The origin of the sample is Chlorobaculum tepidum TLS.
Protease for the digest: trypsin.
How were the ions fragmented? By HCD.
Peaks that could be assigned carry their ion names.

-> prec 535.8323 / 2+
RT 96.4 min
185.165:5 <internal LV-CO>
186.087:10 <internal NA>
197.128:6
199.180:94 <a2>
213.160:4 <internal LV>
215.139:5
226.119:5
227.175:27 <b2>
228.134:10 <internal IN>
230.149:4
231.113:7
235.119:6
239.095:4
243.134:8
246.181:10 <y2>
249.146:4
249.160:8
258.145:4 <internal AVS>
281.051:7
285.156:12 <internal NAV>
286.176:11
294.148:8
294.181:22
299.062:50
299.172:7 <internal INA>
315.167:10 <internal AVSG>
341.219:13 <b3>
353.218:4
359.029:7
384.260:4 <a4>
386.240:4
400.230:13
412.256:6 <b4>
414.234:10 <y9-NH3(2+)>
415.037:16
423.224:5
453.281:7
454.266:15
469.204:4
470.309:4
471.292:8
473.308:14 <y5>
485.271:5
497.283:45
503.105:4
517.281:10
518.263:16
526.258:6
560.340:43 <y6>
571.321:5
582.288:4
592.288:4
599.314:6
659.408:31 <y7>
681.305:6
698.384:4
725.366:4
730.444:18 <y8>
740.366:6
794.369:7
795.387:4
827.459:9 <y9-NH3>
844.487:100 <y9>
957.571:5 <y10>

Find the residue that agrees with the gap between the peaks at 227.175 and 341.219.
The two peaks differ by 114.044; this matches asparagine (N), residue mass 114.043.

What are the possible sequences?
  LINAVSGGLVK (secure, 99%)